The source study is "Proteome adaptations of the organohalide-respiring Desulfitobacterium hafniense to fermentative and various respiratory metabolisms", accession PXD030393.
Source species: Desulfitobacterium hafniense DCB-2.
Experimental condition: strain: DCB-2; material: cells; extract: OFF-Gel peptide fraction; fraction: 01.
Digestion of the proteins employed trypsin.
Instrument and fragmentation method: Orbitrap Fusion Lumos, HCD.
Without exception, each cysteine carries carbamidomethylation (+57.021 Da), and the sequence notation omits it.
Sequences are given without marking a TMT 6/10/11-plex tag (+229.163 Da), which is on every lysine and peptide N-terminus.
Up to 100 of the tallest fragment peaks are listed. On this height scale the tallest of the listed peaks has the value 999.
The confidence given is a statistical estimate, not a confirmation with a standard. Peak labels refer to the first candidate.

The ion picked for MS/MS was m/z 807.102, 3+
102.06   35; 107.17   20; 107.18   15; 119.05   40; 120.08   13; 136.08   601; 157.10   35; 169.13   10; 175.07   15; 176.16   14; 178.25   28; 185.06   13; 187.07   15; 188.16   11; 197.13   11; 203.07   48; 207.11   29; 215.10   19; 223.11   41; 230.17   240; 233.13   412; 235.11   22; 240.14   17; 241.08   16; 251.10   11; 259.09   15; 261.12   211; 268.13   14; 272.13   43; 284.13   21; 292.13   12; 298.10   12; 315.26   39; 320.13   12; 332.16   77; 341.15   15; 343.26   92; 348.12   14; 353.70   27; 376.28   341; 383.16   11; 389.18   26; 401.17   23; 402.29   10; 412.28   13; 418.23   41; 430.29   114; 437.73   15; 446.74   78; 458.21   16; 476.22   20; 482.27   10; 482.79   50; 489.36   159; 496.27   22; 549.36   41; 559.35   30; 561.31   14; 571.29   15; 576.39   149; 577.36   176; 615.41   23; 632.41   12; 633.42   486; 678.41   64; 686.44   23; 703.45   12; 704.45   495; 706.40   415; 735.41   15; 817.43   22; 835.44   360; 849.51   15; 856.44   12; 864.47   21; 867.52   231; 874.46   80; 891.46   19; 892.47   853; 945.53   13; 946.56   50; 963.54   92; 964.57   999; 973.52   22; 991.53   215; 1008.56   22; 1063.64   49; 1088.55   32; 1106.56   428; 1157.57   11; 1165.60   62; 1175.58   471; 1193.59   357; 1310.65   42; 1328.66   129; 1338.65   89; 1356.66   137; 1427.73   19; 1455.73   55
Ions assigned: 964.57 = y7; 892.47 = b6; 136.08 = immonium Y; 704.45 = y5; 633.42 = y4; 1175.58 = b9-18; 1106.56 = b8; 706.40 = b4; 233.13 = internal PY-28; 835.44 = b5; 1193.59 = b9; 376.28 = y1; 230.17 = tag ion; 867.52 = y6; 991.53 = b7; 261.12 = internal PY; 577.36 = b3; 489.36 = y2; 576.39 = y3; 1356.66 = b10; 1328.66 = a10; 430.29 = b2; 343.26 = b1; 963.54 = a7; 1338.65 = b10-18; 874.46 = b6-18; 332.16 = internal PYA; 678.41 = a4; 1165.60 = a9; 1455.73 = b11; 482.79 = y7^2; 946.56 = y7-18; 1063.64 = y8; 203.07 = internal DS; 272.13 = internal GVD; 549.36 = a3; 223.11 = internal SY-28; 315.26 = a1; 102.06 = immonium E; 157.10 = internal GV; 1088.55 = b8-18; 559.35 = b3-18; 207.11 = internal SF-28; 389.18 = internal PYAG; 401.17 = internal EGVD; 686.44 = y5-18; 615.41 = y4-18; 973.52 = b7-18; 235.11 = internal SF; 817.43 = b5-18; 864.47 = a6; 476.22 = internal PYAGS; 215.10 = internal VD; 1427.73 = a11; 241.08 = internal EE-18; 175.07 = internal DS-28; 849.51 = y6-18; 187.07 = internal EG; 259.09 = internal EE; 120.08 = immonium F; 185.06 = internal DS-18; 412.28 = b2-18; 292.13 = internal YAG; 197.13 = internal VP; 251.10 = internal SY; 402.29 = a2; 169.13 = internal VP-28
Interpretation: LSFEEGVDSYVPYAGSLK
Probability correct: 99%
Chemical formula: C106[13C]8H173N21[15N]2O34
Backbone bonds with an ion: 17 of 17
From protein: IMP dehydrogenase (Dhaf_3214, B8G1I1)
Taxon: Desulfitobacterium hafniense
Order taken from the database: none